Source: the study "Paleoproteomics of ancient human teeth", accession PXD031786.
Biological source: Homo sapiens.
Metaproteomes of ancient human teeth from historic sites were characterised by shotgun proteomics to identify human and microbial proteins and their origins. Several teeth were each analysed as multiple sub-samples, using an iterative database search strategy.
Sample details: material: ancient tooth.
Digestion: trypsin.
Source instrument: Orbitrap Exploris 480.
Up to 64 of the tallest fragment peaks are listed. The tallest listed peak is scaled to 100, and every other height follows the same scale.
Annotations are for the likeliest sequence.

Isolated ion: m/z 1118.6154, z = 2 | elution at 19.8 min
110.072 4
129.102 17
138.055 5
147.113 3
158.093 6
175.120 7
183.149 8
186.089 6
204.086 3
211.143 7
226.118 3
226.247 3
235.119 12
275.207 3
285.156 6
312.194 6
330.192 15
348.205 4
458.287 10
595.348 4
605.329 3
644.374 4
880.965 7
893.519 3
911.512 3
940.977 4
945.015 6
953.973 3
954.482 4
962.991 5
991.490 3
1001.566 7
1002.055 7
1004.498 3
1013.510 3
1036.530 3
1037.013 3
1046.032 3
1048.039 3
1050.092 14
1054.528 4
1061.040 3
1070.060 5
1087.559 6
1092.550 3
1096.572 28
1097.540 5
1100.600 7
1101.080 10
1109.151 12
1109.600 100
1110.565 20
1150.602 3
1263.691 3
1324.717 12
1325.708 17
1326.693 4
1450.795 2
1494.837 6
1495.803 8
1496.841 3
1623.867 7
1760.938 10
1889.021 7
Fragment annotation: y1 = 175.120, y5 = 644.374, y9 = 1100.600, y11 = 1325.708, y13 = 1495.803, y14 = 1623.867, y15 = 1760.938, y15^2 = 880.965, y16 = 1889.021, y16^2 = 945.015, y17^2 = 1001.566, y18^2 = 1050.092, b2 = 235.119, b3 = 348.205, b8 = 911.512, y1-17 = 158.093, b3-18 = 330.192, b4-18 = 458.287, b5-18 = 595.348, b8-18 = 893.519, prec-18^2 = 1109.600, internal PI-28 = 183.149, internal QG = 186.089, internal PI = 211.143, internal PQ = 226.118, imm(H) = 110.072
Interpretation: HPIKHQGLPQEVLN[+0.9840]ENLLR
Assignment confidence: 90%
Close rivals: none close
Mods: deamidation on N14
Elemental formula: C99H162N30O29
Precursor mass error: +1.7 ppm
Explained intensity: 56%
Backbone bonds with an ion: 10 of 18
From protein: Alpha-S1-casein (CSN1S1, P02662)
Protein's organism: Bos taurus
Measured neutral mass: 2235.216 Da
Order not shown by the fragments: G7-L8, P9-Q10, E11-N14, E15-L18